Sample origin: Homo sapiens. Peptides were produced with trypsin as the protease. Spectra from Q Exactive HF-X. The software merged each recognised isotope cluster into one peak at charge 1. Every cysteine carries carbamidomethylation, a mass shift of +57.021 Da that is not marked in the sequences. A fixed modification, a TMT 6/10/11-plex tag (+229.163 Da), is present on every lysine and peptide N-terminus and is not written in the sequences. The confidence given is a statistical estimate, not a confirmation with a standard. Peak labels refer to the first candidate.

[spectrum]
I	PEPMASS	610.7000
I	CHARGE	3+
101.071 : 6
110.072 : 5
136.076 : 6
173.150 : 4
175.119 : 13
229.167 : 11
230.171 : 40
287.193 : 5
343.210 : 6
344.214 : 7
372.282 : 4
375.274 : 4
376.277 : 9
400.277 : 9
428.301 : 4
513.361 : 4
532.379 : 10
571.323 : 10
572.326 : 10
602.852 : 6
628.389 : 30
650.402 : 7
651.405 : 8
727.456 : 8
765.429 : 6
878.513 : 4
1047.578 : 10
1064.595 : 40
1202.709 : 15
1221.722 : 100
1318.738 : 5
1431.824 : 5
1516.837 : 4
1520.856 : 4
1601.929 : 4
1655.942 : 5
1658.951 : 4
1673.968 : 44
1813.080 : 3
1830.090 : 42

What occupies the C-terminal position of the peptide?
The residue is arginine (R).

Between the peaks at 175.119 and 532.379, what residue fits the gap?
The gap comes to 357.260. The residue that fits is lysine (K) with a TMT 6/10/11-plex tag, residue mass 357.258.

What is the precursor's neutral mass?
The calculation (m/z − 1.00728) × 3 returns 1829.078 Da.

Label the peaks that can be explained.
prec (1830.090), tag ion (230.171), b4 (628.389), y8 (1202.709), y1 (175.119), y2 (532.379), b2 (400.277), b5 (727.456), Imm-Q (101.071), b1 (287.193), a2 (372.282), b3 (513.361)

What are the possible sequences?
1. GILDVQSVQEKR 99%

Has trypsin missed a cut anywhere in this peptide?
The sequence shows 1: after K11.

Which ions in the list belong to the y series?
y1, y2 and y8.